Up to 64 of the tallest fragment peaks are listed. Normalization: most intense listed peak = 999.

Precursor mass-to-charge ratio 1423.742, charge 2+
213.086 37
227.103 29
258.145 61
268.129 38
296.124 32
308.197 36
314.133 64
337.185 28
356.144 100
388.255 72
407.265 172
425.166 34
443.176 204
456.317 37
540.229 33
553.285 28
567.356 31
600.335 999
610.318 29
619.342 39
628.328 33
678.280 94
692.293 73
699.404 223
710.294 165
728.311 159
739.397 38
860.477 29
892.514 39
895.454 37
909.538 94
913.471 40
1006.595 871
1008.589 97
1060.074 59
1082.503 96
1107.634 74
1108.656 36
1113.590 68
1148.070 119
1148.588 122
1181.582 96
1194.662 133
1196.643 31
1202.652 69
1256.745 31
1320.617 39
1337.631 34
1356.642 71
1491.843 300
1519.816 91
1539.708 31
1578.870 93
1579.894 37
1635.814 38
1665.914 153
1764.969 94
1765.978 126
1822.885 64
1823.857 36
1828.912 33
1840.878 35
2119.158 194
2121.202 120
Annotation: {"y3": 388.255, "y5": 600.335, "y6": 699.404, "y8": 909.538, "y9": 1006.595, "y10": 1107.634, "y11": 1194.662, "y14": 1491.843, "y15": 1578.870, "y16": 1665.914, "y17": 1764.969, "y21": 2119.158, "y21++": 1060.074, "y24++": 1202.652, "b3": 314.133, "b4": 443.176, "b5": 540.229, "b7": 728.311, "b11": 1082.503, "b12": 1181.582, "b16": 1539.708, "b19": 1840.878, "y2-NH3": 258.145, "y8-NH3": 892.514, "b3-H2O": 296.124, "b4-H2O": 425.166, "b7-H2O": 710.294, "b14-H2O": 1337.631, "b19-H2O": 1822.885, "PD internal": 213.086, "PE internal": 227.103, "PPI internal": 308.197, "PEE internal": 356.144, "PPIV internal": 407.265, "PPIVPD internal": 619.342, "y17 isotope": 1765.978}
Suggested sequence: SPEEPSTPGTVVSSPSISTPPIVPDIQK
Assignment confidence: 99%
Could also be: none
Elemental formula: C125H204N30O45; Monoisotopic mass: 2845.4597 Da; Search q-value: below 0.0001; Source protein: Pre-mRNA cleavage complex 2 protein Pcf11 (PCF11, O94913); Position in protein: 169-196; Taxon: Homo sapiens; Measured neutral mass: 2845.469 Da; Order not fixed by the main ion series: S1-E3, S6-T7, P8-V11, P15-S16, P21-I22, P24-D25, I26-K28

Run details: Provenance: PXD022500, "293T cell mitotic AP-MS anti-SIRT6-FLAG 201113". Source species: Homo sapiens. Conditions of this sample: strain: HEK293T; material: cells; treatment: paclitaxel (mitotic arrest); time: mitosis; medium: DMEM with 10% fetal bovine serum; extract: anti-FLAG immunoprecipitation, in-gel digest. Proteins were cut into peptides with trypsin. Instrument and fragmentation method: Q Exactive HF, HCD.